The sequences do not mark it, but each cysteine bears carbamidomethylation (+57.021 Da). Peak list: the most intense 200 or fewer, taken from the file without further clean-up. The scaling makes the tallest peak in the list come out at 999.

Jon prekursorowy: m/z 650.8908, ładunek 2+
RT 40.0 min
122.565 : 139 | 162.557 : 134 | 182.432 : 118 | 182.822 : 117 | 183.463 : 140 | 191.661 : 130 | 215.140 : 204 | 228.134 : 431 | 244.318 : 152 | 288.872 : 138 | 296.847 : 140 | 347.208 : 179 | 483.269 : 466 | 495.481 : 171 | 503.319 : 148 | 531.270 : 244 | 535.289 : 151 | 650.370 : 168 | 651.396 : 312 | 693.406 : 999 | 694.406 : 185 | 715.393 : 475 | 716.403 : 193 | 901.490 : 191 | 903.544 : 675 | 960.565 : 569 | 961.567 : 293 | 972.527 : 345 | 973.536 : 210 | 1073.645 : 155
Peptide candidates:
1) INLGPLPLPPGGR - 0.90
Molecular formula: C60H101N17O15; Calculated monoisotopic mass: 1299.7663 Da; Error: +0.6 ppm; Cleavages seen: 5 of 12; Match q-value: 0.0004; Measured neutral mass: 1299.767 Da; Residues whose order the peaks leave open: I1-N2, P5-L6, P7-L8, P9-R13
Assignments: [(228.134, "b2"), (347.208, "y7^2+"), (483.269, "y5"), (693.406, "y7"), (694.406, "y7 isotope"), (903.544, "y9"), (960.565, "y10"), (961.567, "y10 isotope"), (1073.645, "y11")]

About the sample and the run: The specimen is from Ferrimicrobium acidiphilum DSM 19497. The peptides result from digestion with trypsin. Acquired on Orbitrap Fusion with HCD.